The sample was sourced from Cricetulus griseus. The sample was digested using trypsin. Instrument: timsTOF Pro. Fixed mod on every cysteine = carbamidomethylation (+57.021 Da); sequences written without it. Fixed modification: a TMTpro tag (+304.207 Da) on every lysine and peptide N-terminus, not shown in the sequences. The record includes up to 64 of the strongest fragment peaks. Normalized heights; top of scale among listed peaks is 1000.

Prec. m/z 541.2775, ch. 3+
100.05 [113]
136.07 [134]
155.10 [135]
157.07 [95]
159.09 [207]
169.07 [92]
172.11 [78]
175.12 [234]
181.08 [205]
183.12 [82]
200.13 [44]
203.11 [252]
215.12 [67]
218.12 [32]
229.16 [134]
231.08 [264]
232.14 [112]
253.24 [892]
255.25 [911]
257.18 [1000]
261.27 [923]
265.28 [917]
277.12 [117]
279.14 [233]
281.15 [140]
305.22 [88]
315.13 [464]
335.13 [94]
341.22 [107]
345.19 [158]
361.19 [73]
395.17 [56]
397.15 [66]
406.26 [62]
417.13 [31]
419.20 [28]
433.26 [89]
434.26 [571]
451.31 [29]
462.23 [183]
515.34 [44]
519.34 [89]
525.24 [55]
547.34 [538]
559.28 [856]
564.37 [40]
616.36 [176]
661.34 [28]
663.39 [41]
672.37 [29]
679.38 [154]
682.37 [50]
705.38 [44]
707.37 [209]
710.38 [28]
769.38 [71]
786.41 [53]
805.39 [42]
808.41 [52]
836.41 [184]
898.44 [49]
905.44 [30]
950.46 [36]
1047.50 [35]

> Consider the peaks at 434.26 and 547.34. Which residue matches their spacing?
The match is leucine or isoleucine (L/I): gap 113.08, residue mass 113.08.

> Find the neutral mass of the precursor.
1620.811 Da [(m/z − 1.00728) × 3].

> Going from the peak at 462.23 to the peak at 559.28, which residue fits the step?
The gap amounts to 97.05; the matching residue is proline (P) at residue mass 97.05.

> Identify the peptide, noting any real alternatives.
ELCENLPTEGR
Confidence in the match: 0.99
Could also be: none close

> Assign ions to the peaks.
559.28 y5, 434.26 b1, 547.34 b2, 175.12 y1, 707.37 b3, 836.41 b4, 462.23 y4, 679.38 a3, 232.14 y2, 519.34 a2, 305.22 intact tag, 769.38 y7-17, 786.41 y7, 950.46 b5, 672.37 y6

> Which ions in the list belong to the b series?
b1, b2, b3, b4 and b5.

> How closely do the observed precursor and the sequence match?
Against the calculated m/z of 541.2773, the error is +0.3 ppm.

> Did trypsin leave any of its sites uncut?
Zero.